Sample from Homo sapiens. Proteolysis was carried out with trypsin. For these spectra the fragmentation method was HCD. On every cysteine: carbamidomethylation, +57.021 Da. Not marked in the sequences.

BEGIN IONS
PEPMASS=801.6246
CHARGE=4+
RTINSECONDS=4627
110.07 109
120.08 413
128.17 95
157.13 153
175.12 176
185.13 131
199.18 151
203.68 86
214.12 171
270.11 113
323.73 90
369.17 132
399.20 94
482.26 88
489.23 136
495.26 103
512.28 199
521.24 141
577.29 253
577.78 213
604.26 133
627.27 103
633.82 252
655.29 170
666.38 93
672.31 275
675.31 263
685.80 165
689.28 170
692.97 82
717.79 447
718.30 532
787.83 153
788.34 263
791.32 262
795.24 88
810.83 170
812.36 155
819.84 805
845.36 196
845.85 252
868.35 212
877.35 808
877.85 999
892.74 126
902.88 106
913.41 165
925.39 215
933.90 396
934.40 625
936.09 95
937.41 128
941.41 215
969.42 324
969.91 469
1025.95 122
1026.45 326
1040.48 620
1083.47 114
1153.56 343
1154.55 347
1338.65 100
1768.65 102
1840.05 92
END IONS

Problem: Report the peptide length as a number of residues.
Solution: It contains 31 residues.

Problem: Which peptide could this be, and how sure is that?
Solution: AAAANLCPGDVILAIDGFGTESM[Oxidation]THADAQDR [firm]

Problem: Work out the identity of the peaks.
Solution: 175.12 = y1, 489.23 = y4, 604.26 = y5, 675.31 = y6, 812.36 = y7, 913.41 = y8, 689.28 = y12(2+), 717.79 = y13(2+), 791.32 = y14(2+), 819.84 = y15(2+), 877.35 = y16(2+), 933.90 = y17(2+), 969.42 = y18(2+), 1025.95 = y19(2+), 214.12 = b3, 399.20 = b5, 512.28 = b6, 672.31 = b7, 941.41 = b10, 1040.48 = b11, 1153.56 = b12, 1083.47 = y10-64, 685.80 = y13-64(2+), 810.83 = y15-18(2+), 845.36 = y16-64(2+), 868.35 = y16-18(2+), 925.39 = y17-17(2+), 495.26 = b6-17, 655.29 = b7-17, 157.13 = internal LA-28, 185.13 = internal LA, 270.11 = internal PGD, 369.17 = internal PGDV, 482.26 = internal PGDVI, 110.07 = immonium H, 120.08 = immonium F, 718.30 = y13(2+)+i, 845.85 = y16-64(2+)+i, 877.85 = y16(2+)+i, 934.40 = y17(2+)+i, 969.91 = y18(2+)+i